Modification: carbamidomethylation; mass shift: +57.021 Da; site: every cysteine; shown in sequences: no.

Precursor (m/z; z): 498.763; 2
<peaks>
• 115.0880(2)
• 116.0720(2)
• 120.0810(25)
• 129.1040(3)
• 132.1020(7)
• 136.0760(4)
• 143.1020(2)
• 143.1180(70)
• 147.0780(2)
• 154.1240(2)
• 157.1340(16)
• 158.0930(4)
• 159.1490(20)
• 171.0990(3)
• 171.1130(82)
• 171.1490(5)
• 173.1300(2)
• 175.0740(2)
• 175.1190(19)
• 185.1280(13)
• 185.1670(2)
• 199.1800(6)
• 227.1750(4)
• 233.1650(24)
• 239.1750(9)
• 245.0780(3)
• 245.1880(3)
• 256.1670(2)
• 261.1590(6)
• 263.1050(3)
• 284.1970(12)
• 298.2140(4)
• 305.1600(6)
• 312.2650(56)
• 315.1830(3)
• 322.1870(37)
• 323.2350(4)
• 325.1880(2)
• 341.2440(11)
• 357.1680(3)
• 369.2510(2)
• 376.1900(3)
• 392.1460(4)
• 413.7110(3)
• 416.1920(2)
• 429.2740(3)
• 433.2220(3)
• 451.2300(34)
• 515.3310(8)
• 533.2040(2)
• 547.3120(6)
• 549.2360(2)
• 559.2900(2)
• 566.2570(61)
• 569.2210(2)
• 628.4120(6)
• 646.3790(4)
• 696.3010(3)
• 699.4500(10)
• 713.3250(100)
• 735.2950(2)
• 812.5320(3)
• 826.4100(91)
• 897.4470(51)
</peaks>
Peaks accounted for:
120.0810 imm F
143.1180 a2
157.1340 AL-CO internal
158.0930 y1-NH3
171.1130 b2
175.1190 y1
185.1280 AL internal
233.1650 LF-CO internal
245.0780 DE internal
261.1590 LF internal
263.1050 FD internal
284.1970 b3
305.1600 y2-NH3
322.1870 y2
357.1680 y5²⁺
376.1900 LFD internal
392.1460 FDE internal
413.7110 y6²⁺
433.2220 y3-H2O
451.2300 y3
549.2360 y4-NH3
566.2570 y4
696.3010 y5-NH3
713.3250 y5
826.4100 y6
897.4470 y7
Best hit: VALFDEFR
How sure: 99%
Close rivals: -
PTMs: none | Intensity explained: 76% | Neutral mass: 995.511 Da | Stretches of unproven order: none

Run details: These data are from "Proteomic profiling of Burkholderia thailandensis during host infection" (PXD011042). Species in the dataset: Homo sapiens and Burkholderia thailandensis. Recorded for this sample: extract: total lysate (input); fraction: gel band 9. Digest: trypsin. Measurements were performed with Q Exactive as the instrument.